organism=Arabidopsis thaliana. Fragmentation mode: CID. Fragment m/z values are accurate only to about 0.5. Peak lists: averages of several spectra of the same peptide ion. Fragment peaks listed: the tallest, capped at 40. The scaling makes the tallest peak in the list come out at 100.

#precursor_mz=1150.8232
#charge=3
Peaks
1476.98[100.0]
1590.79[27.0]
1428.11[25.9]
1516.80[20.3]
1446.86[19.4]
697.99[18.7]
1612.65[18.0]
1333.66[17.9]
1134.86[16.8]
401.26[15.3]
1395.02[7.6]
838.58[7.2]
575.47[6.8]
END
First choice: [Dimethyl]-SLATPLINENHDIS[Phospho]DDDES[Phospho]DDEDFFK[Dimethyl]PK[Dimethyl]
P(correct): 85%
Other contenders: none close
Matched intensity: 77%
Residues the ladder does not order: S1-T4, P5-N8, E9-D12, S14-F24, F25-K28
Peak assignments:
ion	m/z
b4	401.26
y4	575.47
y11-H3PO4++	697.99
b8	838.58
b12	1333.66
y23-H3PO4++	1428.11
b13	1446.86
y23++ or y24-H3PO4++	1476.98
y24-H2O++	1516.80